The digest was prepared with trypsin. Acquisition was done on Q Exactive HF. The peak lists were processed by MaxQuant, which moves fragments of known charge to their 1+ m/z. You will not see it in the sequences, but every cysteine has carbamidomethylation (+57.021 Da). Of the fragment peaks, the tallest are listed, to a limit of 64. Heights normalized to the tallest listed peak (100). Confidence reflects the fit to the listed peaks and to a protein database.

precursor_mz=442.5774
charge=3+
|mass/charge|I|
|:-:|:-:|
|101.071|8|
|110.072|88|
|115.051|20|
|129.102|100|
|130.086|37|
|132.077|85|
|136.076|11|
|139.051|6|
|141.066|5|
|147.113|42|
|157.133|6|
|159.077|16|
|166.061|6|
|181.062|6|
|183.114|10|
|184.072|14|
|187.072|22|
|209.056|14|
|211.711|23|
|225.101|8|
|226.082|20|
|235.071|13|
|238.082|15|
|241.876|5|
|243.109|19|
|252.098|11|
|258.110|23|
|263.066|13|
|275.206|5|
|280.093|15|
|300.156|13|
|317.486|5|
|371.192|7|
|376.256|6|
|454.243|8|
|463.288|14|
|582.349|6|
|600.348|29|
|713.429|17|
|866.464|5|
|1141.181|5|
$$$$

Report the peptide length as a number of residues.
12 residues in total.

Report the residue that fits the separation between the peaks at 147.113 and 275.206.
Peak-to-peak difference 128.093; matches lysine (K), residue mass 128.095.

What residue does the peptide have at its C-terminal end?
Lysine [K].

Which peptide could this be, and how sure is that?
NQADALIHSTKK - confident

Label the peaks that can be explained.
129.102 is y1-18, 110.072 is Imm-H, 147.113 is y1, 130.086 is y1-17, 600.348 is y5, 258.110 is ADA internal, 226.082 is b2-17, 243.109 is b2, 713.429 is y6, 463.288 is y4, 300.156 is DAL internal, 454.243 is HSTK internal, 101.071 is Imm-Q, 225.101 is b2-18, 371.192 is ADAL internal, 376.256 is y3, 275.206 is y2

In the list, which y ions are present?
y1, y2, y3, y4, y5 and y6.

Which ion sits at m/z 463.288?
The peak at m/z 463.288 belongs to y4, i.e. the last 4 residues (STKK), charge 1+.